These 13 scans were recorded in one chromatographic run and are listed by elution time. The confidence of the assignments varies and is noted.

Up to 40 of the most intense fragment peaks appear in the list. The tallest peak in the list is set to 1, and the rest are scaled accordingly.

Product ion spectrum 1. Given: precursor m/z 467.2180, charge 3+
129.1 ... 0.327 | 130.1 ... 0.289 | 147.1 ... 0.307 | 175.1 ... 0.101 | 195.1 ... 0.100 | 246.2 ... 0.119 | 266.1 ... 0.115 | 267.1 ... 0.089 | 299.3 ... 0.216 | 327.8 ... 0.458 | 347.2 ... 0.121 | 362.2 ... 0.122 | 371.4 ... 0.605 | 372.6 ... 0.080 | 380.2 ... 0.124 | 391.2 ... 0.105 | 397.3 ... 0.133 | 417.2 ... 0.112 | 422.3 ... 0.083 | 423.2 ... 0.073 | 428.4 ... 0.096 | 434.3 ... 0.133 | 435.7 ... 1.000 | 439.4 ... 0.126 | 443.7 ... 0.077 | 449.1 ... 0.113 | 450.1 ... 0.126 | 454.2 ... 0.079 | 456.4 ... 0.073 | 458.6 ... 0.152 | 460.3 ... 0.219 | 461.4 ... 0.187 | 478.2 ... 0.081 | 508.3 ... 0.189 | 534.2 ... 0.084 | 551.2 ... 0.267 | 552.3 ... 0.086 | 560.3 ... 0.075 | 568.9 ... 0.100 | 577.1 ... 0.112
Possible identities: {"AGHNQC(triox)SGHLTVK": 0.85}
Marked peaks: b2 129.1 | y1 147.1 | y2 246.2 | b3 266.1 | y5++ 299.3 | y6++ 327.8 | y3 347.2 | b4-H2O 362.2 | y7++ 371.4 | b4 380.2 | y12+++ 443.7 | y4 460.3 | b5 508.3 | b11-H2O++ 568.9

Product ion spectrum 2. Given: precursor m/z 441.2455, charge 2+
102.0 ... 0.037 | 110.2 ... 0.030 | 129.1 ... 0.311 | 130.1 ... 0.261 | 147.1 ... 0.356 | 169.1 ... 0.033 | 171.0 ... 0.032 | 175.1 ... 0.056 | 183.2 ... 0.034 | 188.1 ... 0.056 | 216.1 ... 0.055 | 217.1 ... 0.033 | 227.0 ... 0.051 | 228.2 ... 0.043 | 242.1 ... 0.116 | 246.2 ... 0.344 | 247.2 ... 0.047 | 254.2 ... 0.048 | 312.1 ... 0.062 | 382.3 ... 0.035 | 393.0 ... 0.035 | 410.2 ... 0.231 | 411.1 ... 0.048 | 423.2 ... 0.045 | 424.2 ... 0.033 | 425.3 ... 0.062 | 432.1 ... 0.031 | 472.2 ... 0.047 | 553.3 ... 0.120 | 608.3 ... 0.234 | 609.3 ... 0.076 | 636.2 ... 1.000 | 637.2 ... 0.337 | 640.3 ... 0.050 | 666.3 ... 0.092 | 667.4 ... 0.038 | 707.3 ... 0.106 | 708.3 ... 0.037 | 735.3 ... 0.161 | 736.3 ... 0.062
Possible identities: {"(fo)-GRPAPEVK": 0.80}
Marked peaks: y1-H2O 129.1 | y1 147.1 | b2 242.1 | y2 246.2 | b4 410.2 | b4 isotope 411.1 | y4 472.2 | a6 608.3 | b6 636.2 | b6 isotope 637.2 | y6 640.3 | a7 707.3 | b7 735.3 | b7 isotope 736.3

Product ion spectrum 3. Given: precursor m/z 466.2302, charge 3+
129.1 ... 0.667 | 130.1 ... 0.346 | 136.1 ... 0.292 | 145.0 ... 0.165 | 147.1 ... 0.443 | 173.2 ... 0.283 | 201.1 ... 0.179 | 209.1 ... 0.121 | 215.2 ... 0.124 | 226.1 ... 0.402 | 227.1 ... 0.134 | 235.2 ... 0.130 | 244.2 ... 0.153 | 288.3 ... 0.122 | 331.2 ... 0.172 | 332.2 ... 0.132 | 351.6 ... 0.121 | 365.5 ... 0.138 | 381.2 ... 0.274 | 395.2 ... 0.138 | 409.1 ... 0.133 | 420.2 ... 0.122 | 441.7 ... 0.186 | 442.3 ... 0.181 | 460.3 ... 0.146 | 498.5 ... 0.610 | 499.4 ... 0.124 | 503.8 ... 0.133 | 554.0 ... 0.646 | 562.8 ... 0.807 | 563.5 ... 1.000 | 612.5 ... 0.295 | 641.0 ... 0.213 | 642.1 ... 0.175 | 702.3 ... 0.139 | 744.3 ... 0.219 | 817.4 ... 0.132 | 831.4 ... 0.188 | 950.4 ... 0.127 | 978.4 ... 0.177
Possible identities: {"DGVELTREDSFK with an M+1 precursor": 0.99}
Marked peaks: y1-H2O 129.1 | a2 145.0 | y1 147.1 | b2 173.2 | a3 244.2 | y3 381.2 | y7++ or b8-H2O++ 441.7 | y8++ 498.5 | y9-H2O++ 554.0 | y9++ 562.8 | y10++ 612.5 | y11++ 641.0

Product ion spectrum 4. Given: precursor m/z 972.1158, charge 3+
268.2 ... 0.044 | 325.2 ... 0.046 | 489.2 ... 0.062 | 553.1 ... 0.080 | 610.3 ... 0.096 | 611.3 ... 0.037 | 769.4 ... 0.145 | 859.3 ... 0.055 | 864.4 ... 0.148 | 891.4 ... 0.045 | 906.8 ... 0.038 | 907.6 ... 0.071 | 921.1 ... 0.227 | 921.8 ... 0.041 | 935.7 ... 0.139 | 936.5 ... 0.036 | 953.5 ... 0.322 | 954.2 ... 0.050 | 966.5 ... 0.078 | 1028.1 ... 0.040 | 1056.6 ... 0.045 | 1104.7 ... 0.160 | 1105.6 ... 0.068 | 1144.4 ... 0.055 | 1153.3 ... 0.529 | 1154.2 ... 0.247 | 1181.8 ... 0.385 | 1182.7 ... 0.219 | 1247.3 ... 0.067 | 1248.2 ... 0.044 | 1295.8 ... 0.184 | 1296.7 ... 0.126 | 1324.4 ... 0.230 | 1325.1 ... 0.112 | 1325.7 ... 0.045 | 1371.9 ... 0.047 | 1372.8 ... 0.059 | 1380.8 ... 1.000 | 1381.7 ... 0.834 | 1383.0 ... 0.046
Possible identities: {"GPP(ox)GPMGPPGLAGPP(ox)GESGREGAP(ox)GAEGSP(ox)GR": 0.40}
Marked peaks: b3 268.2 | b4 325.2 | y5 489.2 | b6 553.1 | b7 610.3 | b7 isotope 611.3 | y25+++ 769.4 | y9 859.3 | y28+++ 864.4 | y19++ 906.8 | y30+++ 921.1 | y20++ 935.7 | y31+++ 953.5 | y24++ or b25-H2O++ 1104.7 | y25++ 1153.3 | y26++ 1181.8 | y27++ 1247.3 | y28++ 1295.8 | y29++ 1324.4 | y30++ 1380.8

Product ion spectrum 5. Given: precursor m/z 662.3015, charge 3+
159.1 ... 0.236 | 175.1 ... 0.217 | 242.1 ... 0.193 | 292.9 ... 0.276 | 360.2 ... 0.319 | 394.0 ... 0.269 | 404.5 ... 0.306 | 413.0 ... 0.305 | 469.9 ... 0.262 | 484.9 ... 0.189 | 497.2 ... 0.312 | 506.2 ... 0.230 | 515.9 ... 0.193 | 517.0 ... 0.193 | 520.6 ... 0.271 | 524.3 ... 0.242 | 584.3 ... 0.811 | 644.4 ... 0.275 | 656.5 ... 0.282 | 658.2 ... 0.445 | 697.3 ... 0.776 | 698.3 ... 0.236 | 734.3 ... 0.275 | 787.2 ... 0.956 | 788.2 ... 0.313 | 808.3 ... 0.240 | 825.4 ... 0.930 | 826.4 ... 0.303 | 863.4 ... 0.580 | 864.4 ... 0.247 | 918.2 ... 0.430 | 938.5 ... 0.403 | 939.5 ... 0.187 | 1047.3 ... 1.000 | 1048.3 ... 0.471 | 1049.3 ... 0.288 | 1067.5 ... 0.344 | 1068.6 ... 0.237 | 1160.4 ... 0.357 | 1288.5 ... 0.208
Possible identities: {"M(ox)EGD(-h2o)LNEMEIQLSHANR": 0.50, "M(ox)EGDLNE(-h2o)MEIQLSHANR": 0.15, "M(ox)E(-h2o)GDLNEMEIQLSHANR": 0.15, "MEGD(-h2o)LNEM(ox)EIQLSHANR": 0.05}
The doubt is over which residue is modified.
Marked peaks for the first candidate: y1 175.1 | y5++ 292.9 | y3 360.2 | b4-H2O 413.0 | y8++ 469.9 | y4 497.2 | b9++ 524.3 | y5 584.3 | precursor-H2O+++ 656.5 | b6 658.2 | y6 697.3 | y6 isotope 698.3 | b7 787.2 | b7 isotope 788.2 | y7-NH3 808.3 | y7 825.4 | b8 918.2 | y8 938.5 | y8 isotope 939.5 | b9 1047.3 | b9 isotope 1048.3 | y9 1067.5 | y9 isotope 1068.6 | b10 1160.4 | b11 1288.5

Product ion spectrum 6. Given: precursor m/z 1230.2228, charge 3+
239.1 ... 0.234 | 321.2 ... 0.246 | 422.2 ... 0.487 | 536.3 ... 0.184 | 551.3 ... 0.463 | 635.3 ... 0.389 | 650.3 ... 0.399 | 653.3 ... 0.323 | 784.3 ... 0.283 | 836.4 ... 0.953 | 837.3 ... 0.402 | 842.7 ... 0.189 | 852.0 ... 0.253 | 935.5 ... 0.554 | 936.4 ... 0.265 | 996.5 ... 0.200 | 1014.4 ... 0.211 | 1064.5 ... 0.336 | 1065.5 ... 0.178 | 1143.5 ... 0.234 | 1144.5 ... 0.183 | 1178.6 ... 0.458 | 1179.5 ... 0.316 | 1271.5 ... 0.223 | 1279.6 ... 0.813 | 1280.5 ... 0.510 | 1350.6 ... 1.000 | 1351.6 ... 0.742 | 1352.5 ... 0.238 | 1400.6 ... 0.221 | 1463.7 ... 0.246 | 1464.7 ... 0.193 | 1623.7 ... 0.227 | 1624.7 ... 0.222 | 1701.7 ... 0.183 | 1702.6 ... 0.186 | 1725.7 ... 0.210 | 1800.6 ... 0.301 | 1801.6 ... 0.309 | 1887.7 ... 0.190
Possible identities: {"THTLTVMTEEQEDEGVYTC(cam)IATNEVGEVETSSK with an M+1 precursor": 0.85}
Marked peaks: b2 239.1 | y3 321.2 | y4 422.2 | b5-H2O 536.3 | y5 551.3 | b6-H2O 635.3 | y6 650.3 | b6 653.3 | b7 784.3 | y8 836.4 | y8 isotope 837.3 | y9 935.5 | y9 isotope 936.4 | b9-H2O 996.5 | b9 1014.4 | y10 1064.5 | y10 isotope 1065.5 | b10 1143.5 | y11 1178.6 | y11 isotope 1179.5 | b11 1271.5 | y12 1279.6 | y12 isotope 1280.5 | y13 1350.6 | y13 isotope 1351.6 | b12 1400.6 | y14 1463.7 | y14 isotope 1464.7 | y15 1623.7 | y15 isotope 1624.7 | b15 1701.7 | b15 isotope 1702.6 | y31++ 1725.7 | y17 1887.7

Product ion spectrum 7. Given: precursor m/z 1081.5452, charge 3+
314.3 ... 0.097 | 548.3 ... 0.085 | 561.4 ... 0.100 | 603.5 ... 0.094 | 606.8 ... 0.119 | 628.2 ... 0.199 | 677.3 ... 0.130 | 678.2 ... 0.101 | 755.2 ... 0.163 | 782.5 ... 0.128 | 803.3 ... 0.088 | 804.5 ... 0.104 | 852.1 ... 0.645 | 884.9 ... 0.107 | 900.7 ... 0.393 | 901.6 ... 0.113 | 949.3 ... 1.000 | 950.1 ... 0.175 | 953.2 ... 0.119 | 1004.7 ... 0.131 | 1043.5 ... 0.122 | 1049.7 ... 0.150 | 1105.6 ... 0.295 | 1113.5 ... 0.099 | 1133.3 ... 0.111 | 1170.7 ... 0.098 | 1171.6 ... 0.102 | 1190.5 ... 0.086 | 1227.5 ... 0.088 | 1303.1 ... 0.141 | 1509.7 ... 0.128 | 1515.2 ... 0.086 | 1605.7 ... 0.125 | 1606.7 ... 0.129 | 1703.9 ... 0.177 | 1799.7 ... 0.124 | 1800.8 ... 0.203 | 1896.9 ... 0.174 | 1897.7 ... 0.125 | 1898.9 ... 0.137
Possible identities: {"YAEEALLAGDPSQPPPPPLQHYLEQPVER with an M+1 precursor": 0.45, "YAEEALLAGDPSQPPPPPLQ(deam)HYLEQPVER": 0.25, "YAEEALLAGDPSQ(deam)PPPPPLQHYLEQPVER": 0.10}
Marked peaks for the first candidate: y5 628.2 | b6 677.3 | y12++ 755.2 | y13++ 803.3 | y14++ 852.1 | y15++ 900.7 | y16++ 949.3 | y9 1170.7 | y13 1605.7 | y13 isotope 1606.7 | y15 1799.7 | y16 1896.9

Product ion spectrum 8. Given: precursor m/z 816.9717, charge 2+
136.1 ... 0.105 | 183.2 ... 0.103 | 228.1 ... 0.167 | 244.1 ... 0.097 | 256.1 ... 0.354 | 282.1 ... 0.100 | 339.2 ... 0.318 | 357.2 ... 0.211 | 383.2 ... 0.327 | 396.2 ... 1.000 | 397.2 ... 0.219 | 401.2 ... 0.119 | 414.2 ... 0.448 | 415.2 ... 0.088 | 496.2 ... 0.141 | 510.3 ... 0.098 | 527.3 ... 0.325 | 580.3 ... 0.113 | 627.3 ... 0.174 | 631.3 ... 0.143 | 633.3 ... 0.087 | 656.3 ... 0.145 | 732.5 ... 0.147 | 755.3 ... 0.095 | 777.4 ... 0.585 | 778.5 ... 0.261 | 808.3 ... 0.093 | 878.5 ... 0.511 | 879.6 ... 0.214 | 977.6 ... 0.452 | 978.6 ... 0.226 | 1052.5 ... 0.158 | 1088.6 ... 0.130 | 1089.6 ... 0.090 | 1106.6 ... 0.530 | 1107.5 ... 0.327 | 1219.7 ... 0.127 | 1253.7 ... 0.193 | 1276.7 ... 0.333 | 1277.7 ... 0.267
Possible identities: {"(fo)-NLTGLEVTPALLHVK": 0.85}
Marked peaks: a2 or y2-H2O 228.1 | b2 256.1 | b3-H2O 339.2 | b3 357.2 | y3 383.2 | b4-H2O 396.2 | b4 414.2 | b4 isotope 415.2 | y4 496.2 | b5-NH3 510.3 | b5 527.3 | b6 656.3 | b7 755.3 | y7 777.4 | y7 isotope 778.5 | precursor-H2O++ 808.3 | y8 878.5 | y8 isotope 879.6 | y9 977.6 | y9 isotope 978.6 | y10-H2O 1088.6 | y10 1106.6 | y10 isotope 1107.5 | y11 1219.7 | y12 1276.7 | y12 isotope 1277.7

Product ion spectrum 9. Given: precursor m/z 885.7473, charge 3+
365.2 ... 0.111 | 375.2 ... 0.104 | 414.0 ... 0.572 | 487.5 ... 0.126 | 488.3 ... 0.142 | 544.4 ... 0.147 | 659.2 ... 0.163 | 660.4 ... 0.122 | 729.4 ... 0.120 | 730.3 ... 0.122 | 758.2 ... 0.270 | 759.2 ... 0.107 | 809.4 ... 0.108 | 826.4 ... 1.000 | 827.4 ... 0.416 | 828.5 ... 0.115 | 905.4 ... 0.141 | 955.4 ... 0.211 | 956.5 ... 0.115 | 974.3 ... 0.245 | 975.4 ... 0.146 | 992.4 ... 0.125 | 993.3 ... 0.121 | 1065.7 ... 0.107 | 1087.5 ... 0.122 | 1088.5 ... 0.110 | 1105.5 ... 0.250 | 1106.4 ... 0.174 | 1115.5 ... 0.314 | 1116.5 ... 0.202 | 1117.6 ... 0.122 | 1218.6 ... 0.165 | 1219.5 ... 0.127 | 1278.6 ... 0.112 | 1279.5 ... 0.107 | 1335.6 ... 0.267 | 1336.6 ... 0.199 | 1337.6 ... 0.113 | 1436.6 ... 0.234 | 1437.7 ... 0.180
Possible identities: {"HGGEDYVFSLLTGYC(cam)EPPTGVSLR with an M+1 precursor": 0.70}
Marked peaks: y7++ 365.2 | y3 375.2 | y8++ 414.0 | b6 659.2 | y7 729.4 | a7 730.3 | b7 758.2 | b7 isotope 759.2 | y8-NH3 809.4 | y8 826.4 | y8 isotope 827.4 | b8 905.4 | y9 955.4 | y9 isotope 956.5 | b9-H2O 974.3 | b9-H2O isotope 975.4 | b9 992.4 | b10-H2O 1087.5 | b10 1105.5 | b10 isotope 1106.4 | y10 1115.5 | y10 isotope 1116.5 | b11 1218.6 | b11 isotope 1219.5 | y11 1278.6 | y11 isotope 1279.5 | y12 1335.6 | y12 isotope 1336.6 | y13 1436.6 | y13 isotope 1437.7

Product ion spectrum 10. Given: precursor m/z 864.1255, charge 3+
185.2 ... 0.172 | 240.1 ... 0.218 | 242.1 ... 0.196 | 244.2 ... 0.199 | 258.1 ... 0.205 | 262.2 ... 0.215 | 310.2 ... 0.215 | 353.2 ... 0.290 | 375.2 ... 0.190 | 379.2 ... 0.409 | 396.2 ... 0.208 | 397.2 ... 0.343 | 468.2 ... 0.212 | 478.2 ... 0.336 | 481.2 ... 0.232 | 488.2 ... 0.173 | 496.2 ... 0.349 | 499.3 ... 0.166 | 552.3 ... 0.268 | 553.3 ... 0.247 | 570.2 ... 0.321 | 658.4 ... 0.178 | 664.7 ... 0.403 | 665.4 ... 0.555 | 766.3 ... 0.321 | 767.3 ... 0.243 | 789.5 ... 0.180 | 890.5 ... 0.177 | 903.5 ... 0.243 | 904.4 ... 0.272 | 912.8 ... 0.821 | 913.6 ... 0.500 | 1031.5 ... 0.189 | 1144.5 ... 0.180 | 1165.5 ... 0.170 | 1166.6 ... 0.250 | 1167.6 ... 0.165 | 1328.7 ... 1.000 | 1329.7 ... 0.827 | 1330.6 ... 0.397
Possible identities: {"EQLQAPVPPDSVPSLQNMGLLLDK with an M+1 precursor": 0.90}
Marked peaks: b2-H2O 240.1 | y2-H2O 244.2 | b2 258.1 | y2 262.2 | b3-H2O 353.2 | y3 375.2 | b4-H2O 481.2 | y4 488.2 | b4 499.3 | b5-H2O 552.3 | b5 570.2 | y6 658.4 | y12++ 664.7 | b7 766.3 | y7 789.5 | y8 903.5 | y17++ 912.8 | y9 1031.5 | y10 or b11-H2O 1144.5 | y22++ 1166.6 | y12 1328.7 | y12 isotope 1329.7

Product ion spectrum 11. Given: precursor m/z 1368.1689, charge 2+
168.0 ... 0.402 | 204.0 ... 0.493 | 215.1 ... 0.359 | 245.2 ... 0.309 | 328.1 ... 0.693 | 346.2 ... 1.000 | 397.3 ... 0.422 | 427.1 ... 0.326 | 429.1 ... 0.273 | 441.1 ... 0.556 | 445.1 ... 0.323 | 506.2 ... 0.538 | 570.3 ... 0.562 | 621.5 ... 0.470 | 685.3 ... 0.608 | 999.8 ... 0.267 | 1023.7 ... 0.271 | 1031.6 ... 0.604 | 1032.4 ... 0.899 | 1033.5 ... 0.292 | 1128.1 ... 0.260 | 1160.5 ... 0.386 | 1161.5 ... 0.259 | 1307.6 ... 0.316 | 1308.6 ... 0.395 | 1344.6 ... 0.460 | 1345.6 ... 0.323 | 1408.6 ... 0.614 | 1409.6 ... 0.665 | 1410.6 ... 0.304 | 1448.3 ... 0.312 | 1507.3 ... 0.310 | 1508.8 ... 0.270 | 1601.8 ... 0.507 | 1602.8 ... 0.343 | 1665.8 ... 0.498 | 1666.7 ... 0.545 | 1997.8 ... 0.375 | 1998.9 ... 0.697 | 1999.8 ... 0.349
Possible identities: {"IMTLVDPNGQGTVTFQSFIDFM(ox)TR with an M+1 precursor": 0.85}
Marked peaks: b2 245.2 | b3-H2O 328.1 | b3 346.2 | b4-H2O 441.1 | y4 570.3 | y5 685.3 | y18++ 1031.6 | y8 1032.4 | y8 isotope 1033.5 | y9 1160.5 | y9 isotope 1161.5 | y10 1307.6 | y11 1408.6 | y14 1665.8 | y14 isotope 1666.7

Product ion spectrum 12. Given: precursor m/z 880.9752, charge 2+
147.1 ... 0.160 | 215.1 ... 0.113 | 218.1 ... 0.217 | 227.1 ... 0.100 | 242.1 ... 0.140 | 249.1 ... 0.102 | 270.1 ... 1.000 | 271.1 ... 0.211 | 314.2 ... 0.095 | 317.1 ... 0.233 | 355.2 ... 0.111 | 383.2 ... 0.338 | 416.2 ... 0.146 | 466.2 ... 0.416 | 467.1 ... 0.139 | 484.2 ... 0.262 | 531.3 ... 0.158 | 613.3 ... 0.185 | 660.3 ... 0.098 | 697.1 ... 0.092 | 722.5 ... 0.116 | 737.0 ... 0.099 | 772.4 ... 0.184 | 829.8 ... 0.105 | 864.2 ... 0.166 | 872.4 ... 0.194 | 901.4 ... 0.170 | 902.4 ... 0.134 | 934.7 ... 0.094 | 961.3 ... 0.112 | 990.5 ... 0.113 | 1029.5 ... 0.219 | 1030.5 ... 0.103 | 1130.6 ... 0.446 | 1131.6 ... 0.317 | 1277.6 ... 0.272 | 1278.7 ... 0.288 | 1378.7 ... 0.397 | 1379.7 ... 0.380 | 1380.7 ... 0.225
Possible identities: {"(fo)-QLITFTQELQDVVAK": 0.90}
Marked peaks: y1 147.1 | y2 218.1 | a2 242.1 | b2 270.1 | y3 317.1 | a3 355.2 | b3 383.2 | y4 416.2 | b4-H2O 466.2 | b4 484.2 | y5 531.3 | b5-H2O 613.3 | y7 772.4 | y8 901.4 | y9 1029.5 | y9 isotope 1030.5 | y10 1130.6 | y10 isotope 1131.6 | y11 1277.6 | y12 1378.7 | y12 isotope 1379.7

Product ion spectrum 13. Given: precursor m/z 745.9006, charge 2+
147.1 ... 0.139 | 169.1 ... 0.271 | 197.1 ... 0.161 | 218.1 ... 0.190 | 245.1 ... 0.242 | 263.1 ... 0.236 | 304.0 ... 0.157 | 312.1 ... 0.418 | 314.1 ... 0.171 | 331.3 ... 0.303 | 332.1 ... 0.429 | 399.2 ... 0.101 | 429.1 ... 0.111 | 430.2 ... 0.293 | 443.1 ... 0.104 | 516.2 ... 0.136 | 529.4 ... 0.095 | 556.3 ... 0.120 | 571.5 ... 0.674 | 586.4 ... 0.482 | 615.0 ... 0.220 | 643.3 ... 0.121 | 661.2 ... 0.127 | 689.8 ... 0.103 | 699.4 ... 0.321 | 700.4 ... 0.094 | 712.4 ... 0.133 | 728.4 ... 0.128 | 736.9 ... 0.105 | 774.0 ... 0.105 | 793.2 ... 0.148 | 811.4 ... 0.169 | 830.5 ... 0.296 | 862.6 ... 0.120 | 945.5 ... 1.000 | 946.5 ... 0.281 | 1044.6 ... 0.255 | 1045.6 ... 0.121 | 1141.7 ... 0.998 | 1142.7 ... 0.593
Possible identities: {"(fo)-FSSPVDMLGVVLAK": 0.75, "FS(fo)SPVDMLGVVLAK": 0.10}
The doubt is over which residue is modified.
Marked peaks for the first candidate: y1 147.1 | y2 218.1 | b2-H2O 245.1 | b2 263.1 | y3-NH3 314.1 | y3 331.3 | b3-H2O 332.1 | b4-H2O 429.1 | y4 or b4-NH3 430.2 | y5 529.4 | y11++ 571.5 | y6 586.4 | y12++ 615.0 | b6-H2O 643.3 | b6 661.2 | y7 699.4 | y7 isotope 700.4 | precursor-H2O++ 736.9 | y8 830.5 | y9 945.5 | y9 isotope 946.5 | y10 1044.6 | y10 isotope 1045.6 | y11 1141.7 | y11 isotope 1142.7

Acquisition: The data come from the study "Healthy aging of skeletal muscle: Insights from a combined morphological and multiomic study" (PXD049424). The sample derives from Homo sapiens. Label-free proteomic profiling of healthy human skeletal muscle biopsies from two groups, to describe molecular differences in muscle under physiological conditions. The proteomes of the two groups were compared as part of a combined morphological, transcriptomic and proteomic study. Conditions of this sample: material: skeletal muscle biopsy; clinical group: healthy (no neuromuscular disorder); extract: whole tissue protein lysate, tryptic digest. Protease: trypsin. The peptide ions were fragmented by HCD; the mass spectrometer was Orbitrap Fusion Lumos. Fragments were measured at unit resolution, so match them within 0.5 m/z.